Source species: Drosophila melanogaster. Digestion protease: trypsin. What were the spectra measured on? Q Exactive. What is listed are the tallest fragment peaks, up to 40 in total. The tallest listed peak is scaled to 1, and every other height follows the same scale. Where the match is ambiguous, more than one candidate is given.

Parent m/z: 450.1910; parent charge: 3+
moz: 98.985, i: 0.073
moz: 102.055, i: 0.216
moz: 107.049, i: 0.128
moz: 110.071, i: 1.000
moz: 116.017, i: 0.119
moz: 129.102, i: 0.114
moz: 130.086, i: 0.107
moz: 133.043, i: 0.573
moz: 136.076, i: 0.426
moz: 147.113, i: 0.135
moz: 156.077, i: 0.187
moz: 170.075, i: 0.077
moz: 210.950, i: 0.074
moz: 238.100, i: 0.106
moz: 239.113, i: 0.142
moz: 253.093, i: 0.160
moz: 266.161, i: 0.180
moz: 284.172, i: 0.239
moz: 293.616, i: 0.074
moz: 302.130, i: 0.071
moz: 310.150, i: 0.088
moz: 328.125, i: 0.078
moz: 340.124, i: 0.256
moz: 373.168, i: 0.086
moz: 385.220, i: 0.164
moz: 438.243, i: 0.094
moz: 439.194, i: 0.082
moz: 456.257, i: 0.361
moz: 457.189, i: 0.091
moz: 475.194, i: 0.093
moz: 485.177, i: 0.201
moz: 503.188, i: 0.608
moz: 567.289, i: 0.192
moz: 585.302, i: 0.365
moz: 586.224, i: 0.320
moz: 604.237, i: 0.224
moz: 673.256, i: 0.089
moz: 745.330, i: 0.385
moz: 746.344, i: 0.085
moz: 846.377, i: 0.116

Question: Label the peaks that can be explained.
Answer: y1 +K 147.113; y2 +H 284.172; y3 +T 385.220; y4 +A 456.257; y5 +E 585.302; y6 +C(cam) 745.330; y6++ 373.168; y7 +T 846.377; b2 +HN(deam) 253.093; b3 +S 340.124; b4 +Y 503.188; b5 +T 604.237; y1-H2O 129.102; y1-NH3 130.086; y2-H2O 266.161; y4-H2O 438.243; y5-H2O 567.289; b4-H2O 485.177; b5-H2O 586.224; b5-H2O++ 293.616; a4 475.194; int. TH 239.113; int. ATH 310.150; int. EATH 439.194; imm(E) 102.055; imm(H) 110.071; imm(C(cam)) 133.043; imm(Y) 136.076

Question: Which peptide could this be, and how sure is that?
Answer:
* HN(deam)SYTC(cam)EATHK | 98%

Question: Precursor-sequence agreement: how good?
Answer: Expected m/z 450.1911; deviation -0.1 ppm.

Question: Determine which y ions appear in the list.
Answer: y1, y2, y3, y4, y5, y6 and y7.

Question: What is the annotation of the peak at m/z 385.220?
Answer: Peak at m/z 385.220, assigned y3: the last 3 residues (THK), charge 1+.